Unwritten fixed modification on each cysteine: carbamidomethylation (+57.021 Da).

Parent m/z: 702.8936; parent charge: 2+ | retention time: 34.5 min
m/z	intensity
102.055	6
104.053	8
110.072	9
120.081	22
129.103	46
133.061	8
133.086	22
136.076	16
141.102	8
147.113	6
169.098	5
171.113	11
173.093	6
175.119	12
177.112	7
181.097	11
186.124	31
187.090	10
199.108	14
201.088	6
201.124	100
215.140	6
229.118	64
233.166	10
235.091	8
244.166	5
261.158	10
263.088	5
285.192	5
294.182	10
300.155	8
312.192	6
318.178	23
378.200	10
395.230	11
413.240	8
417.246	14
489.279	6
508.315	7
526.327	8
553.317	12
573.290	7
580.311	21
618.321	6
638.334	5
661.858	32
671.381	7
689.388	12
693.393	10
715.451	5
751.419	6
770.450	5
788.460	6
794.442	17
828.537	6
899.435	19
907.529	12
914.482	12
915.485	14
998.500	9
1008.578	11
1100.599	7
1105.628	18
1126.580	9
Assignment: DIAPTLTLYVGKN (confidence 99%)
Mods: none
Precursor mass error: +4.7 ppm
Share of listed intensity explained: 57%
Bond coverage: 11 of 12
Observed mass: 1403.773 Da
Specificity: one end was not made by the enzyme
Fragment assignments:
102.055	6	unknown
104.053	8	unknown
110.072	9	unknown
120.081	22	unknown
129.103	46	unknown
133.061	8	y1
133.086	22	unknown
136.076	16	imm. Y
141.102	8	AP-CO internal
147.113	6	unknown
169.098	5	AP internal
171.113	11	PT-CO internal
173.093	6	unknown
175.119	12	unknown
177.112	7	unknown
181.097	11	PT-H2O internal
186.124	31	GK internal
187.090	10	unknown
199.108	14	PT internal
201.088	6	unknown
201.124	100	a2
215.140	6	TL internal
229.118	64	b2
233.166	10	unknown
235.091	8	unknown
244.166	5	unknown
261.158	10	y2
263.088	5	unknown
285.192	5	VGK internal
294.182	10	PTL-H2O internal
300.155	8	b3
312.192	6	PTL internal
318.178	23	y3
378.200	10	TLY internal
395.230	11	unknown
413.240	8	PTLT internal
417.246	14	y4
489.279	6	unknown
508.315	7	unknown
526.327	8	PTLTL internal
553.317	12	y10^2
573.290	7	unknown
580.311	21	y5
618.321	6	unknown
638.334	5	unknown
661.858	32	unknown
671.381	7	unknown
689.388	12	PTLTLY internal
693.393	10	y6
715.451	5	unknown
751.419	6	unknown
770.450	5	unknown
788.460	6	unknown
794.442	17	y7
828.537	6	unknown
899.435	19	unknown
907.529	12	y8
914.482	12	unknown
915.485	14	unknown
998.500	9	unknown
1008.578	11	y9
1100.599	7	unknown
1105.628	18	y10
1126.580	9	unknown

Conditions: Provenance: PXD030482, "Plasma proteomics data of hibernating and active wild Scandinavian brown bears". The sample was taken from Ursus arctos arctos. The sample: material: blood plasma (EDTA); extract: 50K MWCO filter permeate. enzyme=trypsin. Acquisition details: instrument Q Exactive HF, fragmentation HCD.